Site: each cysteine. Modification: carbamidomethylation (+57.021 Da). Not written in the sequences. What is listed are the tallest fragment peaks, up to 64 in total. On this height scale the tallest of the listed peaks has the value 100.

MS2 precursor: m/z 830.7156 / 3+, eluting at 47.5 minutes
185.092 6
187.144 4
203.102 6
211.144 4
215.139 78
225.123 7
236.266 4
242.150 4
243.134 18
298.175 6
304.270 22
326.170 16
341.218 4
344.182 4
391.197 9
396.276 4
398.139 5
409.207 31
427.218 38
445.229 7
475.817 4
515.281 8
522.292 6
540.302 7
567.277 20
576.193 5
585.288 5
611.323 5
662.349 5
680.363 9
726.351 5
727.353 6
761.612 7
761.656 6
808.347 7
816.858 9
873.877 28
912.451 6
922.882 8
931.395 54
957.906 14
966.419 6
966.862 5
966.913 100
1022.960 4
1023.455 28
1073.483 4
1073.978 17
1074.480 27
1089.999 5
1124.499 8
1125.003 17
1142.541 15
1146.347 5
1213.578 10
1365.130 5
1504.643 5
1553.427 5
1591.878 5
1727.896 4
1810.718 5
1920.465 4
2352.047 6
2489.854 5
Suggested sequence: EITTLAN[+0.9840]NQCMATESVDHELGR
Reliability: fairly high, 95%
Calculated monoisotopic mass: 2489.1163 Da; Error: +3.5 ppm; Bond coverage: 13 of 21; Protein match: Histone-lysine N-methyltransferase EHMT1 (EHMT1, Q9H9B1); Organism: Homo sapiens
Explained peaks:
185.092 6 internal-TT-H2O
187.144 4 unassigned
203.102 6 internal-TT
211.144 4 unassigned
215.139 78 a2
225.123 7 b2-H2O
236.266 4 unassigned
242.150 4 unassigned
243.134 18 b2
298.175 6 unassigned
304.270 22 unassigned
326.170 16 b3-H2O
341.218 4 unassigned
344.182 4 b3
391.197 9 unassigned
396.276 4 unassigned
398.139 5 unassigned
409.207 31 unassigned
427.218 38 b4-H2O
445.229 7 b4
475.817 4 unassigned
515.281 8 unassigned
522.292 6 unassigned
540.302 7 b5-H2O
567.277 20 unassigned
576.193 5 unassigned
585.288 5 unassigned
611.323 5 y5
662.349 5 unassigned
680.363 9 unassigned
726.351 5 y6
727.353 6 b7-NH3
761.612 7 unassigned
761.656 6 unassigned
808.347 7 y14-NH3(2+)
816.858 9 y14(2+)
873.877 28 y15(2+)
912.451 6 y8
922.882 8 y16-NH3(2+)
931.395 54 y16(2+)
957.906 14 y17-H2O(2+)
966.419 6 unassigned
966.862 5 unassigned
966.913 100 y17(2+)
1022.960 4 unassigned
1023.455 28 y18(2+)
1073.483 4 unassigned
1073.978 17 y19(2+)
1074.480 27 y19(2+)+i
1089.999 5 unassigned
1124.499 8 y20(2+)
1125.003 17 y20(2+)+i
1142.541 15 y10
1146.347 5 unassigned
1213.578 10 y11
1365.130 5 unassigned
1504.643 5 y13
1553.427 5 unassigned
1591.878 5 unassigned
1727.896 4 unassigned
1810.718 5 unassigned
1920.465 4 unassigned
2352.047 6 unassigned
2489.854 5 unassigned

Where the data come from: Biological source: Homo sapiens. Experimental condition: strain: U2OS; material: cells; extract: SUMO-modified peptides enriched; method: Q Exactive HF, fractionated; fraction: fraction 2. Peptides were generated by digestion with trypsin. Fragmentation method: HCD.